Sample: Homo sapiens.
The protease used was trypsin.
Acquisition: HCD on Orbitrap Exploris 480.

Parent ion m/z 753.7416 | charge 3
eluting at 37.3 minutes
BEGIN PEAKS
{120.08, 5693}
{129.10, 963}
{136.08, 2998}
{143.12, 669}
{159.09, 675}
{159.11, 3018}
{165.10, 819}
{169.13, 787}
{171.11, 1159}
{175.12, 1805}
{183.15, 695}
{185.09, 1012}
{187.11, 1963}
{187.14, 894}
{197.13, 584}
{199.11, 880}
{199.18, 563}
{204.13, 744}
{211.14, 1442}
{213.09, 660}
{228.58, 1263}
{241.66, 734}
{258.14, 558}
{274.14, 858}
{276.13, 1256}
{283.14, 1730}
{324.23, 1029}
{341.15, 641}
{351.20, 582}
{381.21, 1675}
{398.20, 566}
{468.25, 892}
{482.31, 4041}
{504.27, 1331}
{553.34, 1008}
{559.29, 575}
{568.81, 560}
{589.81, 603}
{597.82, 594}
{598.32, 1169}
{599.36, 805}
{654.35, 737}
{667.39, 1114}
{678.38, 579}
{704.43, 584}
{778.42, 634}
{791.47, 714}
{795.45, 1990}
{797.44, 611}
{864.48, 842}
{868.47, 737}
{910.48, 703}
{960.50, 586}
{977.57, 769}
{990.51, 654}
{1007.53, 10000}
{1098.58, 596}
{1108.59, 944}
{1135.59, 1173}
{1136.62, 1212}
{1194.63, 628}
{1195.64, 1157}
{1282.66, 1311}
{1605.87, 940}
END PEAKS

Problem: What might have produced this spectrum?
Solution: SVSPSPVPLLFQPDQNAPPIR [very strong]

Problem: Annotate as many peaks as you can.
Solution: y(1)+ = 175.12; y(4)+ = 482.31; y(4)++ = 241.66; y(5)+ = 553.34; y(6)+ = 667.39; y(7)+ = 795.45; y(8)+ = 910.48; y(9)+ = 1007.53; y(9)++ = 504.27; y(10)+ = 1135.59; y(11)+ = 1282.66; y(14)+ = 1605.87; b(2)+ = 187.11; b(3)+ = 274.14; b(7)+ = 654.35; b(9)+ = 864.48; b(10)+ = 977.57; y(7)-NH3+ = 778.42; y(9)-NH3+ = 990.51; y(10)-H2O++ = 559.29; a(2)+ = 159.11; int(PV-CO) = 169.13; int(PL-CO) = 183.15; int(SP) = 185.09; int(PV) = 197.13; int(PL) = 211.14; int(PD) = 213.09; int(FQ) = 276.13; int(PLL) = 324.23; int(QPD) = 341.15; int(PSPV) = 381.21; int(PLLFQ) = 599.36; immonium F = 120.08